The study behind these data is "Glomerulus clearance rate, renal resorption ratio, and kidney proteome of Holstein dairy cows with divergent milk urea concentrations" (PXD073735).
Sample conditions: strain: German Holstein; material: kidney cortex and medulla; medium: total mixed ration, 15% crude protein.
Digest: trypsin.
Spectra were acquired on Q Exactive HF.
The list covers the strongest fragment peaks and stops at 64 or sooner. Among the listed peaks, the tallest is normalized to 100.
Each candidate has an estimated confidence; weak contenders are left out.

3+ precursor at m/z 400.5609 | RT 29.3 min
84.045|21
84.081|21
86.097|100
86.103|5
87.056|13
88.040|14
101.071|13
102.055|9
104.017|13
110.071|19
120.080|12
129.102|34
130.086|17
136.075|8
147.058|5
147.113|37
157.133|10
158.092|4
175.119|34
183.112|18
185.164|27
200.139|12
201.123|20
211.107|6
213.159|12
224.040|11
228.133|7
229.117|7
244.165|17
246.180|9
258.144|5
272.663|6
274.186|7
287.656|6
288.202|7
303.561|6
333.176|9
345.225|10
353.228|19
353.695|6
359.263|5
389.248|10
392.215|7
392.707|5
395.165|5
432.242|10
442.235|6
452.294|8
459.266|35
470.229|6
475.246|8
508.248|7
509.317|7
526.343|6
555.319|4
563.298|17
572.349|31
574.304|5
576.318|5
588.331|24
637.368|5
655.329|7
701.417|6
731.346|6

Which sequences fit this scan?
RPVVGQC[Propionamide]TIR 99%

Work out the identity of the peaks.
imm. Q-NH3 (84.05) | imm. L/I (86.10) | imm. Q (101.07) | y1-NH3 (158.09) | y1 (175.12) | y2 (288.20) | b3 (353.23) | y3 (389.25) | b4 (452.29) | b5 (509.32) | y4 (563.30) | b6 (637.37) | y6-NH3 (731.35)

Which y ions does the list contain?
y1, y2, y3 and y4.

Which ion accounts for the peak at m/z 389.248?
The m/z 389.248 peak is y3, meaning the last 3 residues (TIR), charge 1+.